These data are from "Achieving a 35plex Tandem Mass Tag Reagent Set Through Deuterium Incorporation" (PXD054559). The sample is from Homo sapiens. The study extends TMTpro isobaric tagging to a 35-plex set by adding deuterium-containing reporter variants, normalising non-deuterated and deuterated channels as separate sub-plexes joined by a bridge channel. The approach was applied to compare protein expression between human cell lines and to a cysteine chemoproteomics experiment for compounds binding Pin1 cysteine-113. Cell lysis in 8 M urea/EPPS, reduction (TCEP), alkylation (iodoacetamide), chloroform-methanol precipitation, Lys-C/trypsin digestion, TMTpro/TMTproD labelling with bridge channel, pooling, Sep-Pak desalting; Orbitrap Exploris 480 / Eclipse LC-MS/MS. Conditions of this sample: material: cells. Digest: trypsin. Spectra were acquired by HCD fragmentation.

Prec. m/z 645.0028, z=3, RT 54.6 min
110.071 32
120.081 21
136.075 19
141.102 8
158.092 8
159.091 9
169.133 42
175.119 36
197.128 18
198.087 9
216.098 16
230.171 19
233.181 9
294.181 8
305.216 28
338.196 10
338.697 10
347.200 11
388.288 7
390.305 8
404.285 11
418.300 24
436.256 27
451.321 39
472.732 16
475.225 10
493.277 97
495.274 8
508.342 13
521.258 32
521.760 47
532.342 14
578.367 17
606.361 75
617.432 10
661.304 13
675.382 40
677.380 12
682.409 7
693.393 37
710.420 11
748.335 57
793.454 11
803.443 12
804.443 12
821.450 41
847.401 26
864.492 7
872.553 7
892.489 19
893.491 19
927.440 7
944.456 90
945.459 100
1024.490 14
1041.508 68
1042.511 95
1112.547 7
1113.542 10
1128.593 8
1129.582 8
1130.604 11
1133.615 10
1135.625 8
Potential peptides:
  (+304.21)-MGLSQAPPVSWNGER [very high, 99%]
Modified residues: a TMTpro tag on the N-terminus
Monoisotopic mass: 1931.9848 Da
Precursor mass error: +0.9 ppm
Share of listed intensity explained: 66%
Cleavages seen: 12 of 14
Precursor neutral mass: 1931.987 Da
Residues whose order the peaks leave open: N12-E14
Peak assignments: 175.12 y1, 475.23 y4, 661.30 y5, 748.34 y6, 847.40 y7, 944.46 y8, 472.73 y8^2, 1041.51 y9, 521.26 y9^2, 1112.55 y10, 436.26 b1, 493.28 b2, 606.36 b3, 693.39 b4, 821.45 b5, 892.49 b6, 158.09 y1-17, 1024.49 y9-17, 675.38 b4-18, 803.44 b5-18, 578.37 a3, 793.45 a5, 864.49 a6, 169.13 internal PV-28, 197.13 internal PV, 198.09 internal SQ-18, 216.10 internal SQ, 294.18 internal PPV, 159.09 imm. W, 305.22 tag ion, 804.44 b5-18 M+1, 893.49 b6 M+1, 945.46 y8 M+1